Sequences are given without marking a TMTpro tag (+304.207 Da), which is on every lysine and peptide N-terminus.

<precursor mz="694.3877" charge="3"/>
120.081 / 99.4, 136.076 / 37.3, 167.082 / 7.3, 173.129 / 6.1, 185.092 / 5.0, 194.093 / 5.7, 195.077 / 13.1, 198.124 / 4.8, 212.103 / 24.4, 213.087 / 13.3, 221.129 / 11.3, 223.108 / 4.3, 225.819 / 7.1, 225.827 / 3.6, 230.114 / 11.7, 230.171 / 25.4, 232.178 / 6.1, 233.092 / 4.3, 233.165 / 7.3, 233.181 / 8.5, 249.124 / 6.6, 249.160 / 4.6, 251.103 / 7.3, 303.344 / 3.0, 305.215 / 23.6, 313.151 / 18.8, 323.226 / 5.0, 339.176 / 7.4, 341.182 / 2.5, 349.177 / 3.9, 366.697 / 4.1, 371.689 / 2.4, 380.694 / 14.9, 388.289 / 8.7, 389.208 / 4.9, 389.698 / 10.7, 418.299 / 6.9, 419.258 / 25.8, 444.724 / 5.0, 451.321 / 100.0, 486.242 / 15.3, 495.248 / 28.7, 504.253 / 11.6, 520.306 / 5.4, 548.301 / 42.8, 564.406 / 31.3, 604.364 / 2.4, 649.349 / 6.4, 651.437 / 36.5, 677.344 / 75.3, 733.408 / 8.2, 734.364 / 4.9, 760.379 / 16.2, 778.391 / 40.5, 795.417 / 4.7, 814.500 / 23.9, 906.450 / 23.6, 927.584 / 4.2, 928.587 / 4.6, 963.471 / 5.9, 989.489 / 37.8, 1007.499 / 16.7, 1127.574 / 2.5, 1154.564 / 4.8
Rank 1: NEETQTFIYSLK - 99%
Modified residues: only the fixed ones
Molecular formula: C82[13C]14H151N17[15N]4O29
Backbone bonds with an ion: 11 of 11
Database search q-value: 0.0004
From protein: Fibronectin type III and SPRY domain-containing protein 1 (Fsd1, A0A9K3Y875)
Observed mass: 2080.141 Da
Order not fixed by the main ion series: none
Peaks accounted for:
y1 451.321
y2 564.406
y3 651.437
y4 814.500
y5 927.584
b1 419.258
b2 548.301
b3 677.344
b4 778.391
b5 906.450
b6 1007.499
b7 1154.564
b4-H2O 760.379
b6-H2O 989.489
a2 520.306
a3 649.349
TQ-H2O internal 212.103
TF-CO internal 221.129
YS-CO internal 223.108
TQ internal 230.114
YS-H2O internal 233.092
TF internal 249.124
YS internal 251.103
imm(F) 120.081
imm(Y) 136.076
whole tag 305.215
y5 M+1 928.587

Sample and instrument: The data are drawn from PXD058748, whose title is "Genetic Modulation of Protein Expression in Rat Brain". The sample is from Rattus norvegicus. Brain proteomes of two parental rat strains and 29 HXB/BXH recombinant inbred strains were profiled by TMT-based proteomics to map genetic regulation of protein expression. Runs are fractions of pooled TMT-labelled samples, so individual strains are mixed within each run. Sample conditions: material: whole brain. Digest: trypsin. Mass spectrometer: Orbitrap Fusion. Fragmentation method: HCD.